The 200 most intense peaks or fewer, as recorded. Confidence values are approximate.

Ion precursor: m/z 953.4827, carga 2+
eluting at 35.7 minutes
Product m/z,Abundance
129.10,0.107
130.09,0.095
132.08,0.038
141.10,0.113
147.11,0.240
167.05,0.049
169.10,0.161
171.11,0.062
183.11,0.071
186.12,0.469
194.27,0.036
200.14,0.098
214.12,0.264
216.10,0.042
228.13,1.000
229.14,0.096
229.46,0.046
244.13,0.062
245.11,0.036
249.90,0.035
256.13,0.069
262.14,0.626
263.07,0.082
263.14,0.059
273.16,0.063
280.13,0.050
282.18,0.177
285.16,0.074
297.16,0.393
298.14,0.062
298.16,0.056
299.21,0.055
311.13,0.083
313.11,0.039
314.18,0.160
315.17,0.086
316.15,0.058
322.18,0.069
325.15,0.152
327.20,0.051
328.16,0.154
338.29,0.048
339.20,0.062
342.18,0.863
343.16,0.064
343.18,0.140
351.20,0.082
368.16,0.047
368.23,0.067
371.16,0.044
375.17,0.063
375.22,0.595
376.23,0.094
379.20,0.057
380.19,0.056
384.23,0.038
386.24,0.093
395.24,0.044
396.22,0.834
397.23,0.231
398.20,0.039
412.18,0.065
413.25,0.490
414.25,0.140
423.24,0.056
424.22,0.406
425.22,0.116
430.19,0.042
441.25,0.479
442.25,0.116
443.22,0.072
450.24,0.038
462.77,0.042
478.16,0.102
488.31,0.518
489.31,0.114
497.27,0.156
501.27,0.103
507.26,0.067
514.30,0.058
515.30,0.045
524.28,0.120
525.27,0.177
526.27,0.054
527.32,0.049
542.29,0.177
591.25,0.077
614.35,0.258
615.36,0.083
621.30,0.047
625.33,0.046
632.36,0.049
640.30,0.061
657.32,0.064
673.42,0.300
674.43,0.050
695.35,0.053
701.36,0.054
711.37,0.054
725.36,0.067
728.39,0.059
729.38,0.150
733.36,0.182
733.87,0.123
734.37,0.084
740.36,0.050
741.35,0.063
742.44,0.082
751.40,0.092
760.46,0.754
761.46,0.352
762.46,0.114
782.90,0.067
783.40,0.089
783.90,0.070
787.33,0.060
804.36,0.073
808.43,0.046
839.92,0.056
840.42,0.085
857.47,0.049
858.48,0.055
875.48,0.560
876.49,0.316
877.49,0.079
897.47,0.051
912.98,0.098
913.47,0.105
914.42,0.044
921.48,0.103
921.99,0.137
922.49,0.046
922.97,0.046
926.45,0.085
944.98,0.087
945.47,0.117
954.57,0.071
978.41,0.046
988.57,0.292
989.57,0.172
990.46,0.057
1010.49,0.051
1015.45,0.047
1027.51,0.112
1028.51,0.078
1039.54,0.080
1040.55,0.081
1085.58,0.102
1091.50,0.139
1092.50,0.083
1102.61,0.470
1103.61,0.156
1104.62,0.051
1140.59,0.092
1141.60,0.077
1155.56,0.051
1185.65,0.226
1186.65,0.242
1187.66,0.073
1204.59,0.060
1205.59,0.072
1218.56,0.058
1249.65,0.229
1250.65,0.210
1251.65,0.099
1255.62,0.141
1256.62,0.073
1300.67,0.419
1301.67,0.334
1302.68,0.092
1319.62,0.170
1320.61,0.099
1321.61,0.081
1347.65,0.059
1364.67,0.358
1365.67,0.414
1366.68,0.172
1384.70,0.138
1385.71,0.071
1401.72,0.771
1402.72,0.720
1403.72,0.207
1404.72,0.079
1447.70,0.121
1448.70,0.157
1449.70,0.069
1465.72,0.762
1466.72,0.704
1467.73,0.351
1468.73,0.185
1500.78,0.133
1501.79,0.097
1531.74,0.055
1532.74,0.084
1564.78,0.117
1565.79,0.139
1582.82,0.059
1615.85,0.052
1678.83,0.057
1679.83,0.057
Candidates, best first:
  GGLNVTDM[+15.9949]NLDSK[+57.0215]LLDK 0.90
Mods: oxidation on M8 and carbamidomethylation on K13 | Calculated monoisotopic mass: 1904.9513 Da | Precursor error: -0.3 ppm | Explained intensity: 76% | Source protein: Uncharacterized protein (CTM62_04450, A0A2D3M3Q3) | Taxon: Prevotella intermedia | Stretches of unproven order: G1-L3
Peak assignments:
147.11  y(1)
262.14  y(2)
375.22  y(3)
488.31  y(4)
673.42  y(5)
760.46  y(6)
875.48  y(7)
988.57  y(8)
1102.61  y(9)
1249.65  y(10)
625.33  y(10)^2
1364.67  y(11)
1465.72  y(12)
733.36  y(12)^2
1564.78  y(13)
782.90  y(13)^2
1678.83  y(14)
839.92  y(14)^2
228.13  b(3)
342.18  b(4)
441.25  b(5)
542.29  b(6)
657.32  b(7)
804.36  b(8)
1531.74  b(14)
129.10  y(1)-H2O
130.09  y(1)-NH3
244.13  y(2)-H2O
245.11  y(2)-NH3
742.44  y(6)-H2O
857.47  y(7)-H2O
1085.58  y(9)-NH3
1185.65  y(10)-CH4SO
1300.67  y(11)-CH4SO
1347.65  y(11)-NH3
1401.72  y(12)-CH4SO
1447.70  y(12)-H2O
1448.70  y(12)-NH3
701.36  y(12)-CH4SO^2
1500.78  y(13)-CH4SO
325.15  b(4)-NH3
423.24  b(5)-H2O
424.22  b(5)-NH3
524.28  b(6)-H2O
525.27  b(6)-NH3
640.30  b(7)-NH3
740.36  b(8)-CH4SO
787.33  b(8)-NH3
200.14  a(3)
314.18  a(4)
413.25  a(5)
514.30  a(6)
921.48  parent-CH4SO^2
171.11  internal GL
186.12  internal NV-CO
214.12  internal NV
263.07  internal DM[+15.9949]
273.16  internal SK[+57.0215]
285.16  internal GLN
297.16  internal NVT-H2O
298.14  internal VTD-H2O
299.21  internal K[+57.0215]L
315.17  internal NVT
316.15  internal VTD
327.20  internal LNV
343.16  internal NLD
368.23  internal SK[+57.0215]L-H2O
375.17  internal M[+15.9949]NL
384.23  internal GLNV
386.24  internal SK[+57.0215]L
430.19  internal NVTD
478.16  internal TDM[+15.9949]N
501.27  internal LDSK[+57.0215]
527.32  internal K[+57.0215]LLD
229.14  b(3) M+1
263.14  y(2) M+1
298.16  internal NVT-H2O M+1
343.18  b(4) M+1
376.23  y(3) M+1
414.25  a(5) M+1
425.22  b(5)-NH3 M+1
442.25  b(5) M+1
489.31  y(4) M+1
526.27  b(6)-NH3 M+1
674.43  y(5) M+1
733.87  y(12)^2 M+1
734.37  y(12)^2 M+2
761.46  y(6) M+1
762.46  y(6) M+2
783.40  y(13)^2 M+1
783.90  y(13)^2 M+2
840.42  y(14)^2 M+1
876.49  y(7) M+1
877.49  y(7) M+2
921.99  parent-CH4SO^2 M+1
922.49  parent-CH4SO^2 M+2
989.57  y(8) M+1
1103.61  y(9) M+1
1104.62  y(9) M+2
1186.65  y(10)-CH4SO M+1
1187.66  y(10)-CH4SO M+2
1250.65  y(10) M+1
1251.65  y(10) M+2
1301.67  y(11)-CH4SO M+1
1302.68  y(11)-CH4SO M+2
1365.67  y(11) M+1
1366.68  y(11) M+2
1402.72  y(12)-CH4SO M+1
1403.72  y(12)-CH4SO M+2
1404.72  y(12)-CH4SO M+3
1449.70  y(12)-NH3 M+1
1466.72  y(12) M+1
1467.73  y(12) M+2
1468.73  y(12) M+3
1501.79  y(13)-CH4SO M+1
1532.74  b(14) M+1
1565.79  y(13) M+1
1679.83  y(14) M+1

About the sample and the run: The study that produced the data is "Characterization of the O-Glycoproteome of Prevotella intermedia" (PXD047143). The sample comes from Prevotella intermedia ATCC 25611 = DSM 20706. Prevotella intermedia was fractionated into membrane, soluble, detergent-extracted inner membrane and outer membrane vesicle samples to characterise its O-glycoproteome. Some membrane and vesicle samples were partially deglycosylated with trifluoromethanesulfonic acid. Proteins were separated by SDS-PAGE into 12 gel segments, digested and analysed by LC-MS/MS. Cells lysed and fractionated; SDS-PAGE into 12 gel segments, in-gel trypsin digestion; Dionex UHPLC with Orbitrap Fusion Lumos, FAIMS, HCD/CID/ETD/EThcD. Recorded for this sample: strain: ATCC 25611. Proteins were subjected to digestion with trypsin. The data come from Orbitrap Fusion Lumos.